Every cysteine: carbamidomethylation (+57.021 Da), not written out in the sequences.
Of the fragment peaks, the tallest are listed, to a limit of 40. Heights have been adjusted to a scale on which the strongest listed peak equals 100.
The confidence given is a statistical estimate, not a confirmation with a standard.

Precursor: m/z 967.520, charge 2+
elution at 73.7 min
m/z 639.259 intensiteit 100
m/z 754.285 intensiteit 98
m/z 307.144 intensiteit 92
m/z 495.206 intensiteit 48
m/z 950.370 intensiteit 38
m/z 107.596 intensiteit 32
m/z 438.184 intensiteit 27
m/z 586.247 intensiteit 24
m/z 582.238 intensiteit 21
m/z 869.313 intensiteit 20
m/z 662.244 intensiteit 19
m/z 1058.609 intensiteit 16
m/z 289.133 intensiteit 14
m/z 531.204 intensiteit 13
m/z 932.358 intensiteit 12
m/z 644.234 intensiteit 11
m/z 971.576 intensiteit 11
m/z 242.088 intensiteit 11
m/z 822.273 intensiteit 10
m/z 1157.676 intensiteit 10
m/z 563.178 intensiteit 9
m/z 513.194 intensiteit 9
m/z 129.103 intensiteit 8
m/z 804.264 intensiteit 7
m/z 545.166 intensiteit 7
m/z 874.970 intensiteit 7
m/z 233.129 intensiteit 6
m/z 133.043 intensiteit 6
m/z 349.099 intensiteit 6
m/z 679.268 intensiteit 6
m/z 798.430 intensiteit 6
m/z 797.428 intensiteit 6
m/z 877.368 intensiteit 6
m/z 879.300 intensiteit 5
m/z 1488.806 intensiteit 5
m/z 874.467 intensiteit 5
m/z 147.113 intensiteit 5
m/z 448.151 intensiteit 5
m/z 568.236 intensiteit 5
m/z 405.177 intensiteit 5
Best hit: VSPYGSWVSPISSDLVIK
Estimated confidence: 90%
Monoisotopic mass: 1933.0197 Da
Matched intensity: 8%
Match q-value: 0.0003
From protein: Uncharacterized protein LOC116297910 (LOC116297910, A0A6P8I3Q6)
Position in protein: 5-22
Cleavage: one end was not made by the enzyme
Fragment assignments: 129.103 = y_1-H2O | 147.113 = y_1 | 874.467 = y_16++ | 874.970 = y_16++ 13C | 971.576 = y_9 | 1058.609 = y_10 | 1157.676 = y_11

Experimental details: Organism of origin: Actinia fragacea. Recorded for this sample: extract: SDT buffer protein extract, trypsin digest. Cleaved with trypsin. Measured on Q Exactive HF (HCD).